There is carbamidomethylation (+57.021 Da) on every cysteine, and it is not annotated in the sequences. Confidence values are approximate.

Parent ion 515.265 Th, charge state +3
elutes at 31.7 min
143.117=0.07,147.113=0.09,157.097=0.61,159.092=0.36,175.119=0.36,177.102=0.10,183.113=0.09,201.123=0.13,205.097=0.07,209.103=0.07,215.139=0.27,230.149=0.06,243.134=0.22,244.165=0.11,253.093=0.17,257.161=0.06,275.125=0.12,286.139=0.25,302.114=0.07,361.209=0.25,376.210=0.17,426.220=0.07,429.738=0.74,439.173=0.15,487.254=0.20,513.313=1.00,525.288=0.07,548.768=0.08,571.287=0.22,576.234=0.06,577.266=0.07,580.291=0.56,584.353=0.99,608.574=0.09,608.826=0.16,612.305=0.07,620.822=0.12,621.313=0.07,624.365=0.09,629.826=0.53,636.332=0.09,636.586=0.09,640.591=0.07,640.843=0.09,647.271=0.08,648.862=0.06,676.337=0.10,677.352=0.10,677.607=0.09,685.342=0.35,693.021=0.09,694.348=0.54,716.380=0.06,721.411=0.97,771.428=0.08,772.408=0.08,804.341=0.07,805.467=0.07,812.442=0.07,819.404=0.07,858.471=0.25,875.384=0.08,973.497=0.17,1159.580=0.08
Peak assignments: b1 at 157.097 | imm. W at 159.092 | y1 at 175.119 | internal-HA at 209.103 | internal-DH at 253.093 | y4²⁺ at 257.161 | internal-HH at 275.125 | b2 at 286.139 | internal-WD at 302.114 | y6²⁺ at 361.209 | y7²⁺ at 429.738 | internal-WDH at 439.173 | y8²⁺ at 487.254 | y4 at 513.313 | b4 at 571.287 | internal-WDHH at 576.234 | y9²⁺ at 580.291 | y5 at 584.353 | y10-H2O²⁺ at 620.822 | y10-NH3²⁺ at 621.313 | y10²⁺ at 629.826 | b11-H2O²⁺ at 676.337 | b11²⁺ at 685.342 | y11²⁺ at 694.348 | y6 at 721.411 | y7 at 858.471 | y8 at 973.497 | y9 at 1159.580
Best hit: (carb)-IEVWDHHAPQLR
Conf.: 90%
Measured neutral mass: 1542.773 Da

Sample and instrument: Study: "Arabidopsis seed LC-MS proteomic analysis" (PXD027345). The material is from Arabidopsis thaliana. The study follows total protein levels in Arabidopsis seeds at five physiological stages of germination: dry seed and 6, 26, 48 and 72 hours after imbibition, each in three biological replicates. The proteome was compared with total and polysome-associated mRNA from the same extracts to test whether changes in polysome association precede changes in protein abundance. Protein digestion was performed with trypsin. Note that the data were acquired on Q Exactive HF with HCD fragmentation.